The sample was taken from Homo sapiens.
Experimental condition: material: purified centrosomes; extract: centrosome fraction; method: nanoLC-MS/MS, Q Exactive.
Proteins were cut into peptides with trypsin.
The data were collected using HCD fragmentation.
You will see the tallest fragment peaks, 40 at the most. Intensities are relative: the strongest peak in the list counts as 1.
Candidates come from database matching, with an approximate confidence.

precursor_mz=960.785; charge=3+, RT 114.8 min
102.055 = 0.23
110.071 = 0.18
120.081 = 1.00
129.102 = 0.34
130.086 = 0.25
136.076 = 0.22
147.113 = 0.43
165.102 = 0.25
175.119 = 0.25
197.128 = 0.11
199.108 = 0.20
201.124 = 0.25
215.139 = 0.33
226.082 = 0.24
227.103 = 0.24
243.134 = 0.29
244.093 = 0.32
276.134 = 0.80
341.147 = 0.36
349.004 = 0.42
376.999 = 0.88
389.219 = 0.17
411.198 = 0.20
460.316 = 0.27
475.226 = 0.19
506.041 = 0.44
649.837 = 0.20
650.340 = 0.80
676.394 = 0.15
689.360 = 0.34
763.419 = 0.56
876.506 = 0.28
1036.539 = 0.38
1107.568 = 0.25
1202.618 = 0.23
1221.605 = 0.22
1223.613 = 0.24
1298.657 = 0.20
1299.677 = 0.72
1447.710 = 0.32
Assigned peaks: 147.113 y1 +K | 460.316 y4 +SLI | 676.394 y6 +TD | 763.419 y7 +S | 876.506 y8 +L | 1036.539 y9 +C[Carbamidomethyl] | 1107.568 y10 +A | 1221.605 y11 +N | 1447.710 y13 +PE | 276.134 b2 +FQ | 389.219 b3 +L | 129.102 y1-H2O | 130.086 y1-NH3 | 341.147 internal NEP | 102.055 immonium E | 120.081 immonium F
Peptide matches:
1. FQLSGQSIEAENEPENAC[Carbamidomethyl]LSTDSLIK, very likely
Modifications: carbamidomethylation on C18 | Calculated mass: 2879.3495 Da | Bond coverage: 11 of 25 | Protein match: Centrosomal protein of 192 kDa (CEP192, Q8TEP8) | Residues: 2384-2409 | Precursor neutral mass: 2879.333 Da